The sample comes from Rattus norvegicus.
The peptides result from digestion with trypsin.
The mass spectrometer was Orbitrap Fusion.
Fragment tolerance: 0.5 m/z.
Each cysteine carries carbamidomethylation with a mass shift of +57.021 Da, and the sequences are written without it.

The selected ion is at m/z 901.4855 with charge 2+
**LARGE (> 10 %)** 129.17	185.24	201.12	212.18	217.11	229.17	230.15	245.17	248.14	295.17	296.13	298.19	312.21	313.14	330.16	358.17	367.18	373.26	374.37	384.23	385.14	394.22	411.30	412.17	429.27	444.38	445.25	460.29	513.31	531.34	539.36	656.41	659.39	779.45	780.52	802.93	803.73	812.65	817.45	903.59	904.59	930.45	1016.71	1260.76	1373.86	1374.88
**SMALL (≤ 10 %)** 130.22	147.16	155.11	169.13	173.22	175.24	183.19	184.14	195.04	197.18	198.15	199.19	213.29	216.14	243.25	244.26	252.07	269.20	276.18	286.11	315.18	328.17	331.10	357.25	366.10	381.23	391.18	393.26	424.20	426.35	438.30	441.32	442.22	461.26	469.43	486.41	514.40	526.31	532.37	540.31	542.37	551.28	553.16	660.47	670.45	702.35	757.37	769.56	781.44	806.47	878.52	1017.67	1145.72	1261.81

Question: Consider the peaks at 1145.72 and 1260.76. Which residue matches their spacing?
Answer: The match is aspartate (D): gap 115.04, residue mass 115.03.

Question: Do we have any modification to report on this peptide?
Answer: No modifications to list.

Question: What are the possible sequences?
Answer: NNTVIDELPFKSPVTK
ID confidence: very strong
Not ruled out: none

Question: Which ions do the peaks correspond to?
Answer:
y1-18	129.17
y1	147.16
a2	201.12
b2-17	212.18
b2	229.17
y2	248.14
b3-18	312.21
b3	330.16
b4-18	411.30
y4-18	426.35
b4	429.27
y4	444.38
y4 isotope	445.25
y5	531.34
y5 isotope	532.37
b5	542.37
y6	659.39
y6 isotope	660.47
y7	806.47
y8	903.59
y8 isotope	904.59
y9	1016.71
y9 isotope	1017.67
y10	1145.72
y11	1260.76
y11 isotope	1261.81
y12	1373.86
y12 isotope	1374.88

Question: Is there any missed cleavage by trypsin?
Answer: 1 (after K11).

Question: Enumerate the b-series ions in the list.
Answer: b2, b3, b4 and b5.

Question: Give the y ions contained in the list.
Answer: y1, y2, y4, y5, y6, y7, y8, y9, y10, y11 and y12.

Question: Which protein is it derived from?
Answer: GRB2-associated-binding protein 2 (Gab2, Q9EQH1), residues 521 to 536.